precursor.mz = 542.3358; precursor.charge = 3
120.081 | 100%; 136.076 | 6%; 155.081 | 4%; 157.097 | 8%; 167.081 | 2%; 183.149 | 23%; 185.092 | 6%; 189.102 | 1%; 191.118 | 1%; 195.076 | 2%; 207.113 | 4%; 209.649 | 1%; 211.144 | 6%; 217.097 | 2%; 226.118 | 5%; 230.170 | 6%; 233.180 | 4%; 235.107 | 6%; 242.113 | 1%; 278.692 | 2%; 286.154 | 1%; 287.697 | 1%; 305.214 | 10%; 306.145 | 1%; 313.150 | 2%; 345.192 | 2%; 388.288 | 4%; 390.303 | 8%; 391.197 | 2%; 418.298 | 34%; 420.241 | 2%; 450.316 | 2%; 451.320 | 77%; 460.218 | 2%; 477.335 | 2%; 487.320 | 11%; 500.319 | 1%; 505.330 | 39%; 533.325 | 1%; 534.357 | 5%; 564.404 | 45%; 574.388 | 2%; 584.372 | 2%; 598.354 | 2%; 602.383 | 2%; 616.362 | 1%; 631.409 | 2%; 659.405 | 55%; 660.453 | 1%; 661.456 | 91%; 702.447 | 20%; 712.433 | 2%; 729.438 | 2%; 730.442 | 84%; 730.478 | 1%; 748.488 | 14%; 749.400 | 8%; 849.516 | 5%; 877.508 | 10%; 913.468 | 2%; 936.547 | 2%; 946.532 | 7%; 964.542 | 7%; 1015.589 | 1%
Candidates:
1) (tmtpro)-ISPGAFSPLK(tmtpro) (confidence 0.99)
Mods: a TMTpro tag on the N-terminus and a TMTpro tag on K10
Chemical formula: C64[13C]14H127N13[15N]4O19
Theoretical neutral mass: 1623.9845 Da
Precursor mass error: +0.6 ppm
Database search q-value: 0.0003
From protein: Decorin (DCN, A0A9F2R0L6)
Species: Python bivittatus
Neutral mass: 1623.986 Da
Residues whose order the peaks leave open: none
Ions assigned: 120.081 -> Imm-F, 155.081 -> internal-PG, 157.097 -> internal-SP-CO, 167.081 -> internal-SP-H2O, 183.149 -> internal-PL-CO, 185.092 -> internal-SP, 207.113 -> internal-FS-CO, 211.144 -> internal-PL, 217.097 -> internal-FS-H2O, 226.118 -> internal-PGA, 235.107 -> internal-FS, 242.113 -> internal-SPG, 305.214 -> cleaved tag, 306.145 -> internal-AFS, 313.150 -> internal-SPGA, 390.303 -> a1, 418.298 -> b1, 451.320 -> y1, 460.218 -> internal-PGAFS, 477.335 -> a2, 487.320 -> b2-H2O, 505.330 -> b2, 564.404 -> y2, 574.388 -> a3, 584.372 -> b3-H2O, 602.383 -> b3, 631.409 -> a4, 659.405 -> b4, 661.456 -> y3, 702.447 -> a5, 712.433 -> b5-H2O, 730.442 -> b5, 730.478 -> y4-H2O, 748.488 -> y4, 849.516 -> a6, 877.508 -> b6, 936.547 -> a7, 946.532 -> b7-H2O, 964.542 -> b7

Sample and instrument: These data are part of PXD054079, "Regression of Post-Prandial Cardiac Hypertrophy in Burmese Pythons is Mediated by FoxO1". In terms of species, the sample is from Python bivittatus. Sample conditions: material: heart ventricle tissue; mixed: pooled feeding timepoints (TMT multiplex). Protease for the digest: trypsin. MS instrument: Q Exactive HF-X. Fragment peaks have been charge-reduced to 1+ wherever their charge could be determined.